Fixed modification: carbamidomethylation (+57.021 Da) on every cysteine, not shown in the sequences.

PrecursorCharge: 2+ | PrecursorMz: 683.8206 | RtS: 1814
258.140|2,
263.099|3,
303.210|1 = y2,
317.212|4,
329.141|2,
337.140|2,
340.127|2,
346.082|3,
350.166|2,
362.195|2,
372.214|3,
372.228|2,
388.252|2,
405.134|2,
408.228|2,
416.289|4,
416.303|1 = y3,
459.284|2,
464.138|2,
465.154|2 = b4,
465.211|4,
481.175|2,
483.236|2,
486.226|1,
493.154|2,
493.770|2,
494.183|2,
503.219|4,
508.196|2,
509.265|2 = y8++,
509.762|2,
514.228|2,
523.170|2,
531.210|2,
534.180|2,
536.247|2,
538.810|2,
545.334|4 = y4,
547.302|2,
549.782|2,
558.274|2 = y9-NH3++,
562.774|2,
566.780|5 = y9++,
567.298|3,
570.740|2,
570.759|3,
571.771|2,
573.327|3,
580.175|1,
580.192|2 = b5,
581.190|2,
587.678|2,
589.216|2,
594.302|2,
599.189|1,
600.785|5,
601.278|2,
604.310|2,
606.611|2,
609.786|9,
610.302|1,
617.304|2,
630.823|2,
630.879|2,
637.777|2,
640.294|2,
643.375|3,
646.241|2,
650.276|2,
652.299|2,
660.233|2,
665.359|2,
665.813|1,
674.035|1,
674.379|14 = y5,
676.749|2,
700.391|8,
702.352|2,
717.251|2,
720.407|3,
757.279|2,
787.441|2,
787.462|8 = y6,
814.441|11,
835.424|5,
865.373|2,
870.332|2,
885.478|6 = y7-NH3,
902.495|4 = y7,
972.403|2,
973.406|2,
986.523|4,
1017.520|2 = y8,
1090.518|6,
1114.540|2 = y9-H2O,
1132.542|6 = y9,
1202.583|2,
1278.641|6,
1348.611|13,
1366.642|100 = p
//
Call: SFDDDIEEIKR [0.99]
Formula: C58H91N15O23
Calculated monoisotopic mass: 1365.6412 Da
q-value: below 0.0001
Precursor neutral mass: 1365.627 Da
Order taken from the database: S1-F2, K10-R11

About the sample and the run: Digestion of the proteins employed trypsin.